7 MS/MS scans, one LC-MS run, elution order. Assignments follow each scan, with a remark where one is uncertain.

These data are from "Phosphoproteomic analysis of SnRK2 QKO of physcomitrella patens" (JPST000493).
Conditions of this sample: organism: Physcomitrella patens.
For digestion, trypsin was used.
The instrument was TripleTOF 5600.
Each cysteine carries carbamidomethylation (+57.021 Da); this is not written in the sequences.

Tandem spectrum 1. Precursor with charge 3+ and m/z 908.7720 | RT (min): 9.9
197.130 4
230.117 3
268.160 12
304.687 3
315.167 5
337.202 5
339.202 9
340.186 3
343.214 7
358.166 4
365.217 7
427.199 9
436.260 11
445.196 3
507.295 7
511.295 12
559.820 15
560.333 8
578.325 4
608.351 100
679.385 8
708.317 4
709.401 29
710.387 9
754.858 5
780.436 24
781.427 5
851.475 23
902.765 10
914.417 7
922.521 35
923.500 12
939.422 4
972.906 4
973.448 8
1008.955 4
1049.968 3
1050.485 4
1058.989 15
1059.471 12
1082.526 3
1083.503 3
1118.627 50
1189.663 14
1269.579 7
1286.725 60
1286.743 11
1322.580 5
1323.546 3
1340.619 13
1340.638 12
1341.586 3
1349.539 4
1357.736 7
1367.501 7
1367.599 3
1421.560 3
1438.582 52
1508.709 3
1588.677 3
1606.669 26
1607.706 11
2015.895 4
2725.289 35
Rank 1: TGAGAS(ph)PPSSSGTTQAPAPVAAATPPAPAR [very low] / TGAGASPPS(ph)SSGTTQAPAPVAAATPPAPAR [very low] / TGAGASPPSS(ph)SGTTQAPAPVAAATPPAPAR [very low] / TGAGASPPSSS(ph)GTTQAPAPVAAATPPAPAR [very low]
Peak assignments (best match): 608.35: y6, 1286.73: y14, 1438.58: b16, 1118.63: y12, 922.52: y10, 709.40: y7, 1606.67: b18, 780.44: y8, 851.48: y9, 559.82: y12++, 1189.66: y13, 1340.62: b16-H3PO4, 511.30: y5, 902.77: prec-H2O+++, 339.20: internal APVA, 427.20: b6-H3PO4, 679.39: y15++, 1269.58: b15-H3PO4, 507.30: internal PAPVAA, 343.21: y3, 365.22: internal PAPV, 1357.74: y15, 315.17: internal AAAT, 2015.90: b23, 197.13: internal PV, 358.17: b5, 939.42: b12-H3PO4, 1349.54: b15-H2O, 230.12: b3, 1421.56: b16-NH3, 1508.71: b18-H3PO4, 1588.68: b18-H2O

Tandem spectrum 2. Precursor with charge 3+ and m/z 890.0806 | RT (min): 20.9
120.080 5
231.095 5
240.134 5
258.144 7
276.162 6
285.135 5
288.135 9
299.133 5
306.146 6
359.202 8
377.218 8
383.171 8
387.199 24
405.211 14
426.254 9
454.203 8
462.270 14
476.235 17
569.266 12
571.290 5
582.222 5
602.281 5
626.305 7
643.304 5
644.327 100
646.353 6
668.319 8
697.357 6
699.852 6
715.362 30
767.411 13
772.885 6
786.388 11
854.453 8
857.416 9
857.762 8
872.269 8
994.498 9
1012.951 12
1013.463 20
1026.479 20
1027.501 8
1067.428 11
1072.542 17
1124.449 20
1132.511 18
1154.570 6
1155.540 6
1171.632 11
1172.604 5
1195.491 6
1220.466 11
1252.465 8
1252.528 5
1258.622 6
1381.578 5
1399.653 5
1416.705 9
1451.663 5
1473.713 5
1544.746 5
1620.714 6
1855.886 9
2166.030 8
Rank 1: FASVPSGGGGGVVVSSAGAGGGS(ph)AAPAAEEK [high]
Calculated monoisotopic mass: 2667.2178 Da
Peak assignments: 644.33: y6, 715.36: y7, 387.20: b4-H2O, 1026.48: y12-H3PO4, 1124.45: y12, 1132.51: y27++, 476.24: y4, 1072.54: b13, 405.21: b4, 1067.43: y11, 786.39: y8, 1171.63: b14, 1416.71: b17, 288.14: b3-H2O, 857.42: prec-H3PO4+++, 1855.89: b24-H3PO4, 377.22: a4, 2166.03: b28-H3PO4, 258.14: y2-H2O, 626.31: y6-H2O, 306.15: b3, 697.36: y7-H2O, 1195.49: y13, 1258.62: b15, 240.13: internal AAP, 120.08: imm(F), 299.13: internal PSGG, 571.29: b6-H2O, 1252.53: y14, 1399.65: y17-H3PO4, 1473.71: b18, 1544.75: b19

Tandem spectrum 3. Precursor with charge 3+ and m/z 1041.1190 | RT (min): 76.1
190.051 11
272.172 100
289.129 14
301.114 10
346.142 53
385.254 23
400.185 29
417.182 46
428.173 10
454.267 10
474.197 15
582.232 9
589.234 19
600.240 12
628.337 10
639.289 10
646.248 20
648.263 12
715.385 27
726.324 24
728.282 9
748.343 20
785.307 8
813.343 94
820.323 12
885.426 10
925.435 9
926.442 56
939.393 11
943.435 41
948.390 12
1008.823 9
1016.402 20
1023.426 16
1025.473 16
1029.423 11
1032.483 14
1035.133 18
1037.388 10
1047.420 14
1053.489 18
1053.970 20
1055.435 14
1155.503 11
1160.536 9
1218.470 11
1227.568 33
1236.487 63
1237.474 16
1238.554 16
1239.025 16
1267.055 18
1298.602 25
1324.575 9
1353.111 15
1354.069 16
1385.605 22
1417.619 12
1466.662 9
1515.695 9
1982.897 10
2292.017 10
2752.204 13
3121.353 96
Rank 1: (ac)-M(ox)VGAGDGPSGEGYPSSASASASDVLSSS(ph)SLPR [low] / (ac)-M(ox)VGAGDGPSGEGYPSSASASASDVLSSSS(ph)LPR [low]
Peak assignments (best match): 272.17: y2, 3121.35: prec, 813.34: y7, 1236.49: b13, 926.44: y8, 346.14: b3, 417.18: b4, 943.44: y19++, 1227.57: y11, 715.39: y7-H3PO4, 1298.60: y12, 726.32: y6, 385.25: y3, 1385.61: y13, 1016.40: b11, 646.25: b7, 589.23: b6, 1053.49: y21++, 1267.06: y26++, 1238.55: y25++, 474.20: b5, 2752.20: b30-H3PO4, 1218.47: b13-H2O, 190.05: b1, 301.11: internal GAGD, 628.34: y6-H3PO4, 639.29: y5, 2292.02: y23, 1324.58: y27++, 1466.66: y31++

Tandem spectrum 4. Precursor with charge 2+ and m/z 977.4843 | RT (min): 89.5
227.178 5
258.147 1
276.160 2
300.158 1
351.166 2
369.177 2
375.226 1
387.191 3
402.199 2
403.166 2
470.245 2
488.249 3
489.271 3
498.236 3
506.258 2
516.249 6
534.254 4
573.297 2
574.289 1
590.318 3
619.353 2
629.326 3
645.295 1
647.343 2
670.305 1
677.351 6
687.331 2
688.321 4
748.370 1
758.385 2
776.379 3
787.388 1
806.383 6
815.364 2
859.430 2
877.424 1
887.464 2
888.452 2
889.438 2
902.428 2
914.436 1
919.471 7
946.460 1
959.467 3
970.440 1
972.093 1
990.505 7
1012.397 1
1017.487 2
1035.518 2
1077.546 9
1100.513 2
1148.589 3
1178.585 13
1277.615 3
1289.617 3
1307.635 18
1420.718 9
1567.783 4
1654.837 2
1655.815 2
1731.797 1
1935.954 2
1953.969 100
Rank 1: EGLSFIETSALESTNVEK [very high]
Calculated monoisotopic mass: 1952.9579 Da
Peak assignments: 1953.97: prec, 1307.64: y12, 1178.59: y11, 1420.72: y13, 1077.55: y10, 919.47: y8, 990.51: y9, 806.38: y7, 516.25: b5-H2O, 677.35: y6, 534.25: b5, 1567.78: y14, 1148.59: b11, 489.27: y4, 1277.62: b12, 776.38: b7, 1289.62: y12-H2O, 629.33: b6-H2O, 387.19: b4, 590.32: y5, 369.18: b4-H2O, 1017.49: b10-H2O, 647.34: b6, 276.16: y2, 859.43: b8-H2O, 758.39: b7-H2O, 1654.84: y15, 402.20: internal STNV, 573.30: y5-NH3, 1035.52: b10, 946.46: b9-H2O, 375.23: y3, 877.42: b8, 300.16: b3, 258.15: y2-H2O

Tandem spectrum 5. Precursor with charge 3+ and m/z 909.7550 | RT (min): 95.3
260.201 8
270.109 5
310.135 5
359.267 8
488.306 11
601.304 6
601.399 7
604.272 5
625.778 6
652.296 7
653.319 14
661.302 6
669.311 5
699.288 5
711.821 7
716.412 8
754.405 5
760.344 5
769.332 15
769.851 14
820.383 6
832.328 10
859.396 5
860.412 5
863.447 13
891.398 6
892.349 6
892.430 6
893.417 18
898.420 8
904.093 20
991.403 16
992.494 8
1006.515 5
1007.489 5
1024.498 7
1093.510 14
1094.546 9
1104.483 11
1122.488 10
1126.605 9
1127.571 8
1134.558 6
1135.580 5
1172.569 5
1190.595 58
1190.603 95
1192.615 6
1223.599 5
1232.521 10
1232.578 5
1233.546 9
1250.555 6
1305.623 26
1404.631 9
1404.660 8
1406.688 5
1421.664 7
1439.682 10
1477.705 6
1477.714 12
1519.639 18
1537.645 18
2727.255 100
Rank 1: ELS(ph)GIHYELQATDPTEM(ox)DLEVIK [high]
Calculated monoisotopic mass: 2726.2398 Da
Peak assignments: 2727.26: prec, 1190.60: y10, 1305.62: y11, 904.09: prec-NH3+++, 1519.64: b13-H2O, 1537.65: b13, 991.40: b8-H2O, 769.33: b13++, 653.32: y11++, 863.45: y7, 1104.48: b9-H2O, 488.31: y4, 1232.52: b10-H2O, 1439.68: b13-H3PO4, 1122.49: b9, 1126.61: y10-CH4SO, 1404.63: b12-H2O, 992.49: y8, 359.27: y3, 260.20: y2, 716.41: y6, 601.40: y5, 1024.50: b9-H3PO4, 711.82: b12++, 652.30: b11-H2O++, 661.30: b11++, 1477.71: y13, 1250.56: b10, 625.78: b10++, 1406.69: y12, 1223.60: b11-H3PO4, 1172.57: y10-H2O, 699.29: b6-H2O

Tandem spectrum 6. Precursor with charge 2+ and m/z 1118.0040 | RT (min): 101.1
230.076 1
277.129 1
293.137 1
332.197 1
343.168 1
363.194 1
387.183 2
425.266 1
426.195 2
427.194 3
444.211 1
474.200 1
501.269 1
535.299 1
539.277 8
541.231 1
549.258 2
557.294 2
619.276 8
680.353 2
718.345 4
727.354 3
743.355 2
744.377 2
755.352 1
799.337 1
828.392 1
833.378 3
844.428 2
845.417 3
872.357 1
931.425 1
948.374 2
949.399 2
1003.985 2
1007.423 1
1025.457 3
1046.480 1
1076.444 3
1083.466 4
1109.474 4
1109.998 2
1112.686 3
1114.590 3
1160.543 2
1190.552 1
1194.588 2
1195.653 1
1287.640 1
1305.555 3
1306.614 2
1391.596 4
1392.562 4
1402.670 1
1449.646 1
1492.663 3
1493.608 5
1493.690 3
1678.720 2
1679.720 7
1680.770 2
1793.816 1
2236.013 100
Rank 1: DNLTLWTSDLQDDVGDDQGK [very high]
Calculated monoisotopic mass: 2233.9975 Da
Peak assignments: 619.28: y6, 539.28: b5-H2O, 1109.47: prec-NH3++, 718.35: y7, 1391.60: y13, 1492.66: y14, 427.19: b4-NH3, 1076.44: y10, 833.38: y8, 557.29: b5, 844.43: b7, 948.37: y9, 1678.72: y15, 426.20: b4-H2O, 343.17: b3, 444.21: b4, 230.08: b2, 332.20: y3, 1046.48: b9, 1287.64: b11, 1402.67: b12

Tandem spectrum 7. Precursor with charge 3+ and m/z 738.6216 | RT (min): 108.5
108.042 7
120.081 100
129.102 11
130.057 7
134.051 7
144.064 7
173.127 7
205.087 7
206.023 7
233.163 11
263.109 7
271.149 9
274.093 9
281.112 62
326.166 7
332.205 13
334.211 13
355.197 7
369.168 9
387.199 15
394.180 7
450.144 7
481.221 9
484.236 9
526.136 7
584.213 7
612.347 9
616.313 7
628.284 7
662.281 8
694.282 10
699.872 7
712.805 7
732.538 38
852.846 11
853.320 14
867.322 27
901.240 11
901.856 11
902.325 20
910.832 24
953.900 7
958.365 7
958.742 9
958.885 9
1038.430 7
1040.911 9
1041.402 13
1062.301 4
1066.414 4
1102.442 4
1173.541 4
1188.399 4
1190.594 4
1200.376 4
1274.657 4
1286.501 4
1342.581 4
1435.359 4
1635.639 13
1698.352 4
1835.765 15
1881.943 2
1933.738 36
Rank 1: KEEPKEES(ph)DDDM(ox)GFSLFD [high]
Calculated monoisotopic mass: 2212.8395 Da
Peak assignments: 120.08: imm(F), 281.11: y2, 1933.74: b16, 867.32: b14++, 910.83: b15++, 902.33: b15-NH3++, 1835.77: b16-H3PO4, 1635.64: b14-H3PO4, 481.22: y4, 484.24: b4, 1040.91: b17++, 958.37: b16-H2O++, 355.20: internal EPK